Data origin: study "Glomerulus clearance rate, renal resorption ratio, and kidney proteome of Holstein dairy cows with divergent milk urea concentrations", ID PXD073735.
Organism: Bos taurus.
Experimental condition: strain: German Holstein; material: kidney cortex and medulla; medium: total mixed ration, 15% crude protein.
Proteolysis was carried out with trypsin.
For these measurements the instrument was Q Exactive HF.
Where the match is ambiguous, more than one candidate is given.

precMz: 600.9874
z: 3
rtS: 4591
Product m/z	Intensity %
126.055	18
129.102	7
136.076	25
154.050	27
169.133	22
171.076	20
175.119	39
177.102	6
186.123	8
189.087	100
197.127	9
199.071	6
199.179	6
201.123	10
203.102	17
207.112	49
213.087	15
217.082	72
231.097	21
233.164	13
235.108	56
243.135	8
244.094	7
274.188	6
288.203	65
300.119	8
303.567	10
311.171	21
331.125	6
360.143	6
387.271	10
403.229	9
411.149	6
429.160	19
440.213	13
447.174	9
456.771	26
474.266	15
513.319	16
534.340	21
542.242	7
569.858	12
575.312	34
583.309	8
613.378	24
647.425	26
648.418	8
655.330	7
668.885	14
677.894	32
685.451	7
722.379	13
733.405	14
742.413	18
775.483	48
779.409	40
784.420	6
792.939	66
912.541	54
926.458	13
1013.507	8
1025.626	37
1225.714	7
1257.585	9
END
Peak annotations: 175.119 is y1, 274.188 is y2, 387.271 is y3, 534.340 is y4, 647.425 is y5, 775.483 is y6, 912.541 is y7, 456.771 is y7^2, 1025.626 is y8, 513.319 is y8^2, 569.858 is y9^2, 613.378 is y10^2, 677.894 is y11^2, 742.413 is y12^2, 792.939 is y13^2, 217.082 is b2, 447.174 is b4, 668.885 is y11-H2O^2, 733.405 is y12-H2O^2, 784.420 is y13-NH3^2, 199.071 is b2-H2O, 300.119 is b3-H2O, 429.160 is b4-H2O, 189.087 is a2, 201.123 is int SI, 203.102 is int ET-CO, 213.087 is int ET-H2O, 231.097 is int ET
Match: SETEESILHQLFIVR (very high, 99%)
Modifications: none
Molecular formula: C80H129N21O26
Precursor mass error: -0.8 ppm
Cleavages seen: 13 of 14
Protein: DCC-interacting protein 13-alpha (APPL1, A5PKI0)
Position in protein: 490-504
Probable second peptide in the scan: AYLPVNESFGFTADLR [z=3] - 235.108 is b2, 288.203 is y2, 403.229 is y3, 474.266 is y4, 575.312 is y5, 722.379 is y6, 779.409 is y7, 1013.507 is y9